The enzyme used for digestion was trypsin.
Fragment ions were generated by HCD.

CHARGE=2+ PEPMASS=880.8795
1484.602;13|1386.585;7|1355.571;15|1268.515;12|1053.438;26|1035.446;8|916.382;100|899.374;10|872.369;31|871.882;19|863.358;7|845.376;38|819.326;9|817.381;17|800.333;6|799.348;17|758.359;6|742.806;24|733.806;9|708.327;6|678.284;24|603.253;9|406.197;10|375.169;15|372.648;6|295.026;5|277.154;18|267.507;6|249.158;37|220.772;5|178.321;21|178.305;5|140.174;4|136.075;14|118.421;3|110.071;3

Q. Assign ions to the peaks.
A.
| m/z | ion |
|---|---|
| 375.169 | y2 |
| 603.253 | y4 |
| 819.326 | y6 |
| 916.382 | y7 |
| 1053.438 | y8 |
| 1355.571 | y11 |
| 678.284 | y11++ |
| 1484.602 | y12 |
| 742.806 | y12++ |
| 799.348 | y13++ |
| 277.154 | b2 |
| 406.197 | b3 |
| 845.376 | b7 |
| 1386.585 | b12 |
| 733.806 | y12-H2O++ |
| 249.158 | a2 |
| 817.381 | a7 |
| 872.369 | prec-NH3++ |
| 110.071 | H immonium |
| 136.075 | Y immonium |

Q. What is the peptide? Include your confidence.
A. YLESSQHPSENNC(nem)K 0.99

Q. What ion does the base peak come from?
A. The peak at m/z 916.382 is the ion y7, which here means the last 7 residues (PSENNCK), charge 1+.

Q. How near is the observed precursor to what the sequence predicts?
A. The computed m/z is 880.8809; the error is therefore -1.5 ppm.